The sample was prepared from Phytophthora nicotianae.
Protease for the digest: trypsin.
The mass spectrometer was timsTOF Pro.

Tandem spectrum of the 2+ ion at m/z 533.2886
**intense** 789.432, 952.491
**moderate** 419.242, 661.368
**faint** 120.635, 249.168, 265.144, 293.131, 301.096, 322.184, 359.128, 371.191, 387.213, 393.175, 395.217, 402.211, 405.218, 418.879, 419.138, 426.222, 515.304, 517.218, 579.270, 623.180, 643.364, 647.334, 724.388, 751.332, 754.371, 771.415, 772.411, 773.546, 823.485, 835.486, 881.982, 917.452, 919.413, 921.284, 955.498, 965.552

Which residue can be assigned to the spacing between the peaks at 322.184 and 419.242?
That is a gap of 97.058, so it matches proline (P) (residue mass 97.053).

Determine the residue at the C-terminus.
The residue is arginine (R).

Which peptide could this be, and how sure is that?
{"LYQELPFR": "99%"}

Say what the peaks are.
322.18 is y2; 371.19 is int. QEL; 395.22 is y6^2; 402.21 is y3-NH3; 405.22 is b3; 419.24 is y3; 515.30 is y4-NH3; 643.36 is y5-H2O; 647.33 is b5; 661.37 is y5; 771.42 is y6-H2O; 772.41 is y6-NH3; 789.43 is y6; 952.49 is y7